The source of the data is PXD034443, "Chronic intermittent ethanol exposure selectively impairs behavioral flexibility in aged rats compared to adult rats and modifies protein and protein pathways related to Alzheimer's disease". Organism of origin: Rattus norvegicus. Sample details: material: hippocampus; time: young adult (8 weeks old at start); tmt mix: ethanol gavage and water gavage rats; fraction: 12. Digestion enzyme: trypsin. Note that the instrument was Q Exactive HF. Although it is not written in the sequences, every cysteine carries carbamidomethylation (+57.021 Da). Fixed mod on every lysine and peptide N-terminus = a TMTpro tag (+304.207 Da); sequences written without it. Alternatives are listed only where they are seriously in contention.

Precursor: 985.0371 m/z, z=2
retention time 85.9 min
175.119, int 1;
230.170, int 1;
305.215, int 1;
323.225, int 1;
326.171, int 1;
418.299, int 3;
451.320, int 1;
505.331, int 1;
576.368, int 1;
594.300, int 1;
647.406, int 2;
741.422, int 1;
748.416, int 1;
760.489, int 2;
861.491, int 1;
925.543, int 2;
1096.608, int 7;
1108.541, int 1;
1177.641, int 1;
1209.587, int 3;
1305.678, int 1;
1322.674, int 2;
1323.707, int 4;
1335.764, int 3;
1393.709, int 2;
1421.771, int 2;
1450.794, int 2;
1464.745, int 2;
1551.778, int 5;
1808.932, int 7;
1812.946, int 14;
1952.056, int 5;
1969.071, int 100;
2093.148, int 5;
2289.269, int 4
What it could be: {"LSAAITALNSESNFAR": 0.90}
Elemental formula: C79[13C]7H142N22[15N]2O28
Mass error: -0.2 ppm
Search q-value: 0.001
Observed mass: 1968.060 Da
Termini: one end was not made by the enzyme
Peak identities:
175.119	y1
594.300	y5
1108.541	y10
1209.587	y11
1322.674	y12
1393.709	y13
1464.745	y14
1551.778	y15
418.299	b1
505.331	b2
576.368	b3
647.406	b4
760.489	b5
1969.071	p
305.215	tag ion